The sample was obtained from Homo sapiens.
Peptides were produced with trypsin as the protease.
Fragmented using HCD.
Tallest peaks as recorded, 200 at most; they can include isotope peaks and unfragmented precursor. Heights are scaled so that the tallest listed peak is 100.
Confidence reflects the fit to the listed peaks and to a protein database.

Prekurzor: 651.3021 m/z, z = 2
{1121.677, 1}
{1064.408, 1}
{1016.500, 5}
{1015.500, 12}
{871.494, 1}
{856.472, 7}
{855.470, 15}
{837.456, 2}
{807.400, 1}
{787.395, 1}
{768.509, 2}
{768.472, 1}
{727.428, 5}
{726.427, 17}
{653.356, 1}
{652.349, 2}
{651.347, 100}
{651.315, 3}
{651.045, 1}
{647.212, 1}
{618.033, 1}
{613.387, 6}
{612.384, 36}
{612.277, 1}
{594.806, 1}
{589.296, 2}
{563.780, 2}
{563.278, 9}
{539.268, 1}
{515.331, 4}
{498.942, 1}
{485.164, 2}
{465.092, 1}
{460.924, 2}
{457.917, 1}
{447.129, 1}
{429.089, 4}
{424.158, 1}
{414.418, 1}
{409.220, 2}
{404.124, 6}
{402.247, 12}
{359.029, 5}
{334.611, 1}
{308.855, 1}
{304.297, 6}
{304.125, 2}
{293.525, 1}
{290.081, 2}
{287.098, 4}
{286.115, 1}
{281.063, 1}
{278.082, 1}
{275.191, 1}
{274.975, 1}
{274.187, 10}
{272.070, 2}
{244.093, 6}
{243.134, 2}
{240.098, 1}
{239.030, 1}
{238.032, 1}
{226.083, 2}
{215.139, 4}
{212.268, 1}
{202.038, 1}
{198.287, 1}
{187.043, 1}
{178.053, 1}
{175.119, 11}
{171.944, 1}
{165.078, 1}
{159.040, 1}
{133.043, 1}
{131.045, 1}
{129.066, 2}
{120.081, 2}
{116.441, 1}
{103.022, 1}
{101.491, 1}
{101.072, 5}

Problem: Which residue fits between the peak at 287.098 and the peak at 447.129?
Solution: The residue matching the gap of 160.031 is cysteine (C) with carbamidomethylation, residue mass 160.031.

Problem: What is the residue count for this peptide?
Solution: 10 residues.

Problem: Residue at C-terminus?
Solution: Residue: arginine (R).

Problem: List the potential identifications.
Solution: [+43.0058]-DQC[+57.0215]ENPIQVR 99%

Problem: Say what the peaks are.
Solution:
* 101.072 = Q immonium
* 131.045 = a1+
* 133.043 = C(cam) immonium
* 159.040 = b1+
* 175.119 = y1+
* 226.083 = int EN-H2O
* 244.093 = int EN
* 272.070 = int C[+57.0215]E-H2O
* 274.187 = y2+
* 275.191 = y2+ M+1
* 287.098 = b2+
* 290.081 = int C[+57.0215]E
* 402.247 = y3+
* 404.124 = int C[+57.0215]EN
* 447.129 = b3+
* 515.331 = y4+
* 563.278 = y9-H2O++
* 563.780 = y9-H2O++ M+1
* 612.384 = y5+
* 613.387 = y5+ M+1
* 726.427 = y6+
* 727.428 = y6+ M+1
* 837.456 = y7-H2O+
* 855.470 = y7+
* 856.472 = y7+ M+1
* 1015.500 = y8+
* 1016.500 = y8+ M+1

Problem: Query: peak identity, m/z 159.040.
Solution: Peak at m/z 159.040, assigned b1+: the first residue (D), charge 1+.

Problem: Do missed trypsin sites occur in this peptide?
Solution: No missed sites.

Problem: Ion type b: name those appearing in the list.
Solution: b1, b2 and b3.